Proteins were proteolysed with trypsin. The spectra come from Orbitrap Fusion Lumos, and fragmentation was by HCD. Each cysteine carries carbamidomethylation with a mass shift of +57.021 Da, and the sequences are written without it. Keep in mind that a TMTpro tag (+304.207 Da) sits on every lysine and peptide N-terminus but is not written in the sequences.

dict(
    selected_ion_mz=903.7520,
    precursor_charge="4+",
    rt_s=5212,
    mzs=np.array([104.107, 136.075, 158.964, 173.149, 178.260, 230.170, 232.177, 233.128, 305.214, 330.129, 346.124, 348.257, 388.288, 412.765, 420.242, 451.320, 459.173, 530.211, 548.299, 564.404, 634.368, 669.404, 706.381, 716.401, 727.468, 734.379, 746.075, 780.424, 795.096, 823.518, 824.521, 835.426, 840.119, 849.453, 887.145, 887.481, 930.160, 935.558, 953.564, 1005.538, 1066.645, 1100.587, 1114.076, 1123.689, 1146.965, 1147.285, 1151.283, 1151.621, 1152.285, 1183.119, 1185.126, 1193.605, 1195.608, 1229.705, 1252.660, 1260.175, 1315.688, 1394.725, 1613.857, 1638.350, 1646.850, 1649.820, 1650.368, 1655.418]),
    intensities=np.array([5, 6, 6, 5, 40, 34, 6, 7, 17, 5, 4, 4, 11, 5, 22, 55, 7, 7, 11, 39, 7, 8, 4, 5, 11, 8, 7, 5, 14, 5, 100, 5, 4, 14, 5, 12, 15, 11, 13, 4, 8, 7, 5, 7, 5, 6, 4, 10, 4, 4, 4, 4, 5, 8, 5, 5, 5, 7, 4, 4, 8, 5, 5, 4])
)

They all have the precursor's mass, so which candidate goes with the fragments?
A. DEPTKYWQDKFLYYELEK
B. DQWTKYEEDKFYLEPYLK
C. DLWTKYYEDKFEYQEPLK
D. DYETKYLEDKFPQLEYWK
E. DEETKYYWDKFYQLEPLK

Option B: DQWTKYEEDKFYLEPYLK.

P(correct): 99%
Interpreted peaks: [(824.521, "y4"), (451.320, "y1"), (564.404, "y2"), (420.242, "b1"), (305.214, "cleaved tag"), (930.160, "b14^3"), (795.096, "b11^3"), (849.453, "b12^3"), (953.564, "y5"), (887.481, "b13^3 isotope"), (727.468, "y3"), (548.299, "b2"), (935.558, "y5-H2O"), (1229.705, "y7"), (734.379, "b3"), (1066.645, "y6"), (746.075, "b10^3"), (1394.725, "b14^2"), (634.368, "b5^2"), (136.075, "Imm-Y"), (835.426, "b4"), (412.765, "y4^2"), (887.145, "b13^3"), (780.424, "b7^2"), (706.381, "a3")]